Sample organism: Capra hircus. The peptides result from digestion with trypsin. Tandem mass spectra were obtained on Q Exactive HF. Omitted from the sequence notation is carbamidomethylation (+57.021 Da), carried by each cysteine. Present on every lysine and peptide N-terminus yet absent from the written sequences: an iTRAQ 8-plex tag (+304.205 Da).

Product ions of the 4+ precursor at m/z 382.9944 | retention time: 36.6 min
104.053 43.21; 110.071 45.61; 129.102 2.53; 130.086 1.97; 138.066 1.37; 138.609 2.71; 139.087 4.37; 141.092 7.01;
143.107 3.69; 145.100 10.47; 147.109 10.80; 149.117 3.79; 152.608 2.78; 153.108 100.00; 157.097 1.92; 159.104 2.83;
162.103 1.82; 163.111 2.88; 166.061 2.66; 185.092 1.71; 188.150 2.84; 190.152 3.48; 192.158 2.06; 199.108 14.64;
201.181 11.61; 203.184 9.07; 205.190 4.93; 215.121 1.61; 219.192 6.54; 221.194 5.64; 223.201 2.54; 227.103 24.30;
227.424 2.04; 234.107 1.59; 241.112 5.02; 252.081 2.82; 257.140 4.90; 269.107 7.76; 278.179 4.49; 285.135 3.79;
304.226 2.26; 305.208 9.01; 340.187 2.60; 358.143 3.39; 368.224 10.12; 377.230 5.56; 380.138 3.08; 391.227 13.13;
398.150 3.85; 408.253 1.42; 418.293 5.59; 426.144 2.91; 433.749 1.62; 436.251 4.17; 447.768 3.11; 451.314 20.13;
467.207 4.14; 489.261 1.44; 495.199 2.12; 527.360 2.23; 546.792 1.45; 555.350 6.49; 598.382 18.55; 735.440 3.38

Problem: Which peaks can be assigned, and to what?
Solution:
  110.071 imm. H
  451.314 y1
  391.227 b4^2+
  305.208 intact tag
  555.350 b2
  418.293 b1
  278.179 b2^2+
  447.768 b5^2+
  527.360 a2

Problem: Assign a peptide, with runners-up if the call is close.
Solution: IHPELLAK - 0.95

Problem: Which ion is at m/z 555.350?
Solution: The ion b2 accounts for m/z 555.350: the first 2 residues (IH), charge 1+.

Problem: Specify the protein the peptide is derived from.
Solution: Macro domain-containing protein (A0A8C2PBF3), residues 109 to 116; it is shared, with other genes numbering 8.